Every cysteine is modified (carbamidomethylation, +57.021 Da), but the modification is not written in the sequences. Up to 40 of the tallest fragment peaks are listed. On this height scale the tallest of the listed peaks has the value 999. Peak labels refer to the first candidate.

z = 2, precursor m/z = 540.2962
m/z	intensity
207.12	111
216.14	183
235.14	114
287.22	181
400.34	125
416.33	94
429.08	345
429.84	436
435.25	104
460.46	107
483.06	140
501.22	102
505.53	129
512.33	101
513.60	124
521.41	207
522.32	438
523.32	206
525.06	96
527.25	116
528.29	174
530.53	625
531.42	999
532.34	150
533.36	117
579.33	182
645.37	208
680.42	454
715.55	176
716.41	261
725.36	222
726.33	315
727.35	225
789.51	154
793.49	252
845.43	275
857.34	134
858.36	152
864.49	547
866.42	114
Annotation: 216.14 (b2); 287.22 (b3); 400.34 (b4); 416.33 (y3); 501.22 (b5); 531.42 (precursor-H2O^2); 579.33 (y4); 680.42 (y5); 793.49 (y6); 864.49 (y7)
Interpretation: SQALTYLQR (prob. 0.99)
PTMs: none
Molecular formula: C47H78N14O15
Calculated mass: 1078.5771 Da
Mass error: +0.7 ppm
Share of listed intensity explained: 34%
Bond coverage: 5 of 8
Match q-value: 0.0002

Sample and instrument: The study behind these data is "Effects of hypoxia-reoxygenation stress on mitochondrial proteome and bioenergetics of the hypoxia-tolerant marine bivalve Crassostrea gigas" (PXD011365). The sample is from Magallana gigas. The sample: material: gill mitochondria; extract: phosphoprotein-enriched mitochondrial proteins. Proteolysis was carried out with trypsin. Fragments were measured at unit resolution, so match them within 0.5 m/z.